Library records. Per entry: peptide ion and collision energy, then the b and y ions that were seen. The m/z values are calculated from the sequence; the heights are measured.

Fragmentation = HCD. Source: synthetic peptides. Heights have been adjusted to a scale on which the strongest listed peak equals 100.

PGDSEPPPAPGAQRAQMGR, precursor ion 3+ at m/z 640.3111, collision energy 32
155.081 / 3 b2;
175.119 / 1 y1;
270.108 / 15 b3;
357.140 / 4 b4;
486.183 / 15 b5;
536.277 / 3 y10^2;
583.236 / 1 b6;
620.322 / 9 y12^2;
668.849 / 22 y13^2;
717.375 / 100 y14^2;
718.378 / 40 y6;
781.896 / 5 y15^2;
825.412 / 4 y16^2;
882.926 / 3 y17^2;
911.437 / 7 y18^2

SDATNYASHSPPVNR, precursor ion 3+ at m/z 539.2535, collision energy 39
175.119 / 21 y1;
203.066 / 52 b2;
243.145 / 3 y4^2;
274.103 / 11 b3;
289.162 / 3 y2;
291.672 / 4 y5^2;
403.717 / 8 y7^2;
447.233 / 2 y8^2;
482.752 / 7 y9^2;
485.283 / 25 y4;
564.283 / 3 y10^2;
582.336 / 100 y5;
669.368 / 61 y6;
707.347 / 3 y13^2;
806.427 / 19 y7;
893.459 / 27 y8;
964.496 / 20 y9;
1127.559 / 8 y10

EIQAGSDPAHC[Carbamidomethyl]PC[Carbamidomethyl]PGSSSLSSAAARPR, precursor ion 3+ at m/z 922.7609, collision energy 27
175.119 / 3 y1;
243.134 / 8 b2;
371.193 / 15 b3;
442.230 / 8 b4;
672.355 / 15 y14^2;
701.310 / 10 b7;
800.897 / 35 y16^2;
880.912 / 26 y17^2;
949.441 / 18 y18^2;
1006.459 / 6 b10;
1033.486 / 100 y20^2;
1091.000 / 10 y21^2;
1134.516 / 9 y22^2;
1163.027 / 34 y23^2;
1198.545 / 44 y24^2;
1262.574 / 20 y25^2

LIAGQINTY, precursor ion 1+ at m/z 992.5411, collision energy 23
227.175 / 4 b2;
283.129 / 2 y2;
298.213 / 3 b3;
355.234 / 3 b4;
397.172 / 6 y3;
483.293 / 81 b5;
510.256 / 8 y4;
596.377 / 100 b6;
638.314 / 8 y5;
695.336 / 19 y6;
710.420 / 41 b7;
766.373 / 53 y7;
811.467 / 63 b8;
879.457 / 2 y8

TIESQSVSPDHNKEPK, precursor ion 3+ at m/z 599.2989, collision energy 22
147.113 / 2 y1;
215.139 / 23 b2;
244.166 / 3 y2;
344.182 / 5 b3;
526.262 / 4 y9^2;
591.275 / 8 b11^2;
619.312 / 7 y11^2;
683.341 / 4 y12^2;
726.857 / 17 y13^2;
776.866 / 4 b14^2;
791.379 / 100 y14^2

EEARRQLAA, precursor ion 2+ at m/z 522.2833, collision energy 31
161.092 / 17 y2;
321.670 / 6 b5^2;
357.722 / 11 y6^2;
393.241 / 100 y7^2;
442.241 / 8 b7^2;
457.762 / 32 y8^2;
477.759 / 18 b8^2

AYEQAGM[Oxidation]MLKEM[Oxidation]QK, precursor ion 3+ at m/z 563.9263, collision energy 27
147.113 / 3 y1;
235.108 / 34 b2;
275.171 / 1 y2;
364.150 / 6 b3;
462.238 / 3 y7^2;
492.209 / 3 b4;
535.756 / 3 y8^2;
551.249 / 1 y4;
563.246 / 1 b5;
564.267 / 55 y9^2;
599.785 / 46 y10^2;
663.814 / 42 y11^2;
679.344 / 5 y5;
728.336 / 100 y12^2;
792.428 / 1 y6;
809.867 / 7 y13^2;
923.469 / 2 y7;
1198.563 / 1 y10